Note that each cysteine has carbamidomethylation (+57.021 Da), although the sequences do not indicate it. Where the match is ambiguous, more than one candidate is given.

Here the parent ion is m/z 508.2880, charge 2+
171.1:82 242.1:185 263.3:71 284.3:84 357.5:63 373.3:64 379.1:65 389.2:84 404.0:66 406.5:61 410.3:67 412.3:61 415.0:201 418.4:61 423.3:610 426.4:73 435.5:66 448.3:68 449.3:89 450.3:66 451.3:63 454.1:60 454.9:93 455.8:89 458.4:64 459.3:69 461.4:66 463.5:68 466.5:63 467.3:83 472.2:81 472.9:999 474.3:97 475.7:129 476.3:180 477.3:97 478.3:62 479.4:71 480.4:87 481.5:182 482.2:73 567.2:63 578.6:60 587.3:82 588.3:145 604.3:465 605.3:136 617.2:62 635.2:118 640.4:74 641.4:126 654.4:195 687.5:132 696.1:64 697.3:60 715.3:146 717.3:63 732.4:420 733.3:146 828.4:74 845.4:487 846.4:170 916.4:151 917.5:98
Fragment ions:
m/z 242.1: y2
m/z 389.2: y3
m/z 476.3: y4
m/z 604.3: y5
m/z 732.4: y6
m/z 845.4: y7
m/z 423.3: y7++
m/z 916.4: y8
m/z 171.1: b2
m/z 284.3: b3
m/z 412.3: b4
m/z 587.3: y5-NH3
m/z 715.3: y6-NH3
m/z 828.4: y7-NH3
m/z 605.3: y5 M+1
m/z 733.3: y6 M+1
m/z 846.4: y7 M+1
m/z 917.5: y8 M+1
Possible sequences:
- VALQQSFSK[Label:13C(6)15N(2)] (very high, 99%)
Intensity explained: 43% | Protein: Disco-interacting protein 2 homolog B (DIP2B, Q9P265) | Protein positions: 1292-1300 | Protein's organism: Homo sapiens | Precursor neutral mass: 1014.561 Da | Stretches of unproven order: S8-K9

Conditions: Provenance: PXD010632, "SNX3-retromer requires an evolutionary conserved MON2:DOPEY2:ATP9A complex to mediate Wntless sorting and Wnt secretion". The sample is from Homo sapiens. Enzyme: trypsin. Mass spectrometer: LTQ Orbitrap Velos. Fragmentation method: CID. The fragment scans are low resolution (about ±0.5 m/z).